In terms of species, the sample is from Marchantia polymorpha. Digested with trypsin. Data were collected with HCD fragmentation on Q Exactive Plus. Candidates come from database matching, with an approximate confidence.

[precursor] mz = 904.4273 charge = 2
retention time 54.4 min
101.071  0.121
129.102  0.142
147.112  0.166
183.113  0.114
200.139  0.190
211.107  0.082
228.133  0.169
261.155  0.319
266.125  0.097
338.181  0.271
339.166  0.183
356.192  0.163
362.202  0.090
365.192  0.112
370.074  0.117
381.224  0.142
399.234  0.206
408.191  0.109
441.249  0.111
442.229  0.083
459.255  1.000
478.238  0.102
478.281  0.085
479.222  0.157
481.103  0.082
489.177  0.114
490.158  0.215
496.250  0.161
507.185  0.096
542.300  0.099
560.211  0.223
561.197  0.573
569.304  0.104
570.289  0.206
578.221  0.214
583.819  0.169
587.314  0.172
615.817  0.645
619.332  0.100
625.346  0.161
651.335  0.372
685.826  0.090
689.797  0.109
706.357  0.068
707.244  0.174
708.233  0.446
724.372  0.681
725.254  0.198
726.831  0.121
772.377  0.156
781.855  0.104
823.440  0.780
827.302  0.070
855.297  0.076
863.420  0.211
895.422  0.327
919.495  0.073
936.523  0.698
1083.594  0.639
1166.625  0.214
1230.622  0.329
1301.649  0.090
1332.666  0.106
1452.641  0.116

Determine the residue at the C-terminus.
Lysine, symbol K.

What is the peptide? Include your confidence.
- QVQC[+47.9847]AM[+15.9949]FIVHQPTNK (90%)

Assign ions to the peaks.
101.071 is a1, 129.102 is y1-H2O, 147.112 is y1, 200.139 is a2, 211.107 is b2-NH3, 228.133 is b2, 261.155 is y2, 266.125 is internal HQ, 338.181 is b3-H2O, 339.166 is b3-NH3, 356.192 is b3, 362.202 is y3, 365.192 is internal VHQ, 370.074 is internal C[+47.9847]AM[+15.9949], 408.191 is internal M[+15.9949]FI, 441.249 is y4-H2O, 442.229 is y4-NH3, 459.255 is y4, 489.177 is b4-H2O, 490.158 is b4-NH3, 507.185 is b4, 542.300 is y9^2, 560.211 is b5-H2O, 561.197 is b5-NH3, 569.304 is y5-H2O, 570.289 is y5-NH3, 578.221 is b5, 583.819 is y10-CH4SO^2, 587.314 is y5, 615.817 is y10^2, 619.332 is y11-CH4SO^2, 651.335 is y11^2, 706.357 is y6-H2O, 707.244 is b6-H2O, 708.233 is b6-NH3, 724.372 is y6, 725.254 is b6, 726.831 is y12^2, 781.855 is y13-H2O^2, 823.440 is y7, 855.297 is b7-NH3, 895.422 is prec-H2O^2, 919.495 is y8-NH3, 936.523 is y8, 1083.594 is y9, 1166.625 is y10-CH4SO, 1230.622 is y10

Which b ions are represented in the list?
b2, b3, b4, b5 and b6.

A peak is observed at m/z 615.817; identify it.
For m/z 615.817, the assignment is y10^2: the last 10 residues (MFIVHQPTNK), charge 2+.